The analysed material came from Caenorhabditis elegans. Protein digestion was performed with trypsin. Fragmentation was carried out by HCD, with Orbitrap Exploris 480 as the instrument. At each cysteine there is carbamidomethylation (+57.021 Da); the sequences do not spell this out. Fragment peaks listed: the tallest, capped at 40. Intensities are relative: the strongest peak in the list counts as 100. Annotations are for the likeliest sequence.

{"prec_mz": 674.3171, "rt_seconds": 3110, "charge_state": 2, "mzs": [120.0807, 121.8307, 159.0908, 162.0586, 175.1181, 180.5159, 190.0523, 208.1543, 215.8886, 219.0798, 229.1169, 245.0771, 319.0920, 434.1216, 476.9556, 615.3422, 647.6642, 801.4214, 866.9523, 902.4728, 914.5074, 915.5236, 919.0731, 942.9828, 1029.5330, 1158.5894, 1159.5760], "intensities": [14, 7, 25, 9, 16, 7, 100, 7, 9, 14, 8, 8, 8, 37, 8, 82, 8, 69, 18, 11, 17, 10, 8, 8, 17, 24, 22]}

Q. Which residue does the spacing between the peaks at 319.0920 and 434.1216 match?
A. gap=115.0296; residue=aspartate (D); residue mass=115.0269

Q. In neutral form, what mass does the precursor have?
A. 1346.620 Da = 2 × (m/z − 1.00728).

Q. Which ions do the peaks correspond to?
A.
| m/z | ion |
|---|---|
| 159.0908 | imm. W |
| 162.0586 | a1 |
| 175.1181 | y1 |
| 190.0523 | b1 |
| 229.1169 | int. DI |
| 245.0771 | int. ED |
| 319.0920 | b2 |
| 434.1216 | b3 |
| 615.3422 | y5 |
| 801.4214 | y6 |
| 914.5074 | y7 |
| 1029.5330 | y8 |

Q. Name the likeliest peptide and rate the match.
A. (ac)-M(ox)EDIWPTIER
Estimated confidence: 0.99

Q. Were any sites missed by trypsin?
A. There are none.

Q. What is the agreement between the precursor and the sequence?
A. The deviation from the calculated m/z of 674.3161 is +1.5 ppm.

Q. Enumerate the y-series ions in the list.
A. y1, y5, y6, y7 and y8.